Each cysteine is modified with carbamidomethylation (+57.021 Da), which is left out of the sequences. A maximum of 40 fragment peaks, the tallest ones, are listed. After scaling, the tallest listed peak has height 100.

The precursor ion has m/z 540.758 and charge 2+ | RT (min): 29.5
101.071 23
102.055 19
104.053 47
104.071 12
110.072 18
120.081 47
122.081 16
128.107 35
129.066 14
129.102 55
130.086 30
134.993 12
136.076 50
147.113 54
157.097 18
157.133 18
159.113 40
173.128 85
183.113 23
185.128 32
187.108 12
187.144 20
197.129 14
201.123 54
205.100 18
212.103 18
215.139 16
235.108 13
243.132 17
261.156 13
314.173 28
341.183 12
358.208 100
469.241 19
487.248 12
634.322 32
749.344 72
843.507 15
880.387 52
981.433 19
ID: VTMN[Deamidated]FEPNK (0.90)
Formula: C47H73N11O16S
Theoretical neutral mass: 1079.4957 Da
Explained intensity: 63%
Cleavages seen: 8 of 8
From protein: Integrin alpha-1 (ITGA1, P56199)
Location: 672-680
Taxon: Homo sapiens
Observed mass: 1079.501 Da
Residues whose order the peaks leave open: none
Fragment annotation:
101.071 23 ?
102.055 19 immonium E
104.053 47 immonium M
104.071 12 ?
110.072 18 ?
120.081 47 immonium F
122.081 16 ?
128.107 35 ?
129.066 14 ?
129.102 55 y1-18
130.086 30 y1-17
134.993 12 ?
136.076 50 ?
147.113 54 y1
157.097 18 ?
157.133 18 ?
159.113 40 ?
173.128 85 a2
183.113 23 b2-18
185.128 32 ?
187.108 12 ?
187.144 20 ?
197.129 14 ?
201.123 54 b2
205.100 18 ?
212.103 18 internal-PN
215.139 16 ?
235.108 13 ?
243.132 17 ?
261.156 13 y2
314.173 28 ?
341.183 12 y3-17
358.208 100 y3
469.241 19 y4-18
487.248 12 y4
634.322 32 y5
749.344 72 y6
843.507 15 ?
880.387 52 y7
981.433 19 y8

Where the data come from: Species sampled: Homo sapiens. Experimental condition: method: Q Exactive, LC-MS/MS. Protein digestion was performed with trypsin. Fragmentation was done with HCD.